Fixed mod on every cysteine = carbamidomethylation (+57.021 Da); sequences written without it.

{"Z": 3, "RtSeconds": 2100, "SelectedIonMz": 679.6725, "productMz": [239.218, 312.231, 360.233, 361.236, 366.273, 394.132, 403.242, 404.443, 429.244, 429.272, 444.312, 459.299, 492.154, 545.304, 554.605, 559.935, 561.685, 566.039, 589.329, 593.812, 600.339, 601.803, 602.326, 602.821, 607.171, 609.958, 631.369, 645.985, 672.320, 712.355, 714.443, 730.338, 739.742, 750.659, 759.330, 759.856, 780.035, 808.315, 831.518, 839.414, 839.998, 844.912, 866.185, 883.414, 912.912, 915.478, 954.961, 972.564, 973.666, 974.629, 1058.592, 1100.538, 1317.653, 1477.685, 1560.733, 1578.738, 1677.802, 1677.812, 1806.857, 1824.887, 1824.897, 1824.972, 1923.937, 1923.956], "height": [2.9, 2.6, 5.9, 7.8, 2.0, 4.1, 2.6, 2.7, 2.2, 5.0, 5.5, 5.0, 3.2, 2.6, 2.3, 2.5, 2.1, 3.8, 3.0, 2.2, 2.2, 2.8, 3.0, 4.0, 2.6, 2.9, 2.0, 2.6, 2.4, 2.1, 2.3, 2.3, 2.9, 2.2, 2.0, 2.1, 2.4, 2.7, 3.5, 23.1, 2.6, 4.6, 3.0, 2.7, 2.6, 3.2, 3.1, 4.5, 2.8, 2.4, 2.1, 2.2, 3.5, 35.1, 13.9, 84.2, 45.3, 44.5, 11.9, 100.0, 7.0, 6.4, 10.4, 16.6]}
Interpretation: IVFVTCDDDDKVADIRR 99%
Theoretical neutral mass: 2035.9997 Da
Error: -2.0 ppm
Share of listed intensity explained: 66%
Precursor neutral mass: 2035.996 Da
Residues whose order the peaks leave open: K11-D14, I15-R17
Fragment annotation: y3 (444.31) | y7²⁺ (429.27) | y8 (972.56) | y10²⁺ (601.80) | y11 (1317.65) | y12 (1477.69) | y13 (1578.74) | y14 (1677.80) | y14²⁺ (839.41) | y14³⁺ (559.94) | y15 (1824.89) | y16 (1923.94) | b3 (360.23) | b4 (459.30) | y12-H2O²⁺ (730.34) | y13-H2O (1560.73) | y15-H2O (1806.86) | b15-H2O²⁺ (844.91)

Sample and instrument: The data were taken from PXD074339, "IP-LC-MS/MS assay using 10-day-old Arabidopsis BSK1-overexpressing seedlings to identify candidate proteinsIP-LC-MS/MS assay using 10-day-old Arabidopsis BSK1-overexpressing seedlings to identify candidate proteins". The material is from Arabidopsis thaliana. Sample conditions: material: seedlings; time: 10 days; extract: anti-GFP immunoprecipitation. The peptides come from proteins digested with trypsin. The spectra come from timsTOF Pro, and fragmentation was by CID.